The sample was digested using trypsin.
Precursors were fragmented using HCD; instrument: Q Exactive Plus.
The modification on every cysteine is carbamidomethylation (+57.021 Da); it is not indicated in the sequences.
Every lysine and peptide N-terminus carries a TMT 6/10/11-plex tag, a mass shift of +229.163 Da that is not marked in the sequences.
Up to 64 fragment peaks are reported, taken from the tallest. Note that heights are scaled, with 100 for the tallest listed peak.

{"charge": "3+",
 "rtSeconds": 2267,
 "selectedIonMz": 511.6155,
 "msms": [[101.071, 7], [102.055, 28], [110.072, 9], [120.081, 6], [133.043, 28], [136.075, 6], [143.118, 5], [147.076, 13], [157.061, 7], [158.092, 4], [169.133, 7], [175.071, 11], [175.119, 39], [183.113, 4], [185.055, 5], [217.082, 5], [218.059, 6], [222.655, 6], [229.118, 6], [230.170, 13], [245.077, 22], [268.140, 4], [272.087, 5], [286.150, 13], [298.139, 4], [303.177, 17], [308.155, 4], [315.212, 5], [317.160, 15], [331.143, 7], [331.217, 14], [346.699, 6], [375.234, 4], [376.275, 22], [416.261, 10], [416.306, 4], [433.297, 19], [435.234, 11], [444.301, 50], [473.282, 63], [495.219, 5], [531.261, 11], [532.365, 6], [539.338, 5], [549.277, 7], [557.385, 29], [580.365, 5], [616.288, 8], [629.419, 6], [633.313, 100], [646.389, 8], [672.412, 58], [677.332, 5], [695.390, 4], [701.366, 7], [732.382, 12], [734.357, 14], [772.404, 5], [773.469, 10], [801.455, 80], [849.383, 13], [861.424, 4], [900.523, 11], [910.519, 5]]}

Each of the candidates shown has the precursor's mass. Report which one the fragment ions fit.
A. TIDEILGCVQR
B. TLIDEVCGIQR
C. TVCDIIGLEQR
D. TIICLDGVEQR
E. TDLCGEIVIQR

B - TLIDEVCGIQR.

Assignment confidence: secure, 99%
Peak identities: {"175.119": "y1 +R", "303.177": "y2 +Q", "416.261": "y3 +I", "473.282": "y4 +G", "633.313": "y5 +C", "317.160": "y5++", "732.382": "y6 +V", "861.424": "y7 +E", "331.217": "b1 +T", "444.301": "b2 +L", "557.385": "b3 +I", "672.412": "b4 +D", "801.455": "b5 +E", "900.523": "b6 +V", "158.092": "y1-NH3", "286.150": "y2-NH3", "616.288": "y5-NH3", "416.306": "a2", "217.082": "int(DE-CO)", "218.059": "int(CG)", "229.118": "int(ID)", "245.077": "int(DE)", "331.143": "int(CGI)", "101.071": "imm(Q)", "102.055": "imm(E)", "133.043": "imm(C(cam))", "230.170": "whole tag"}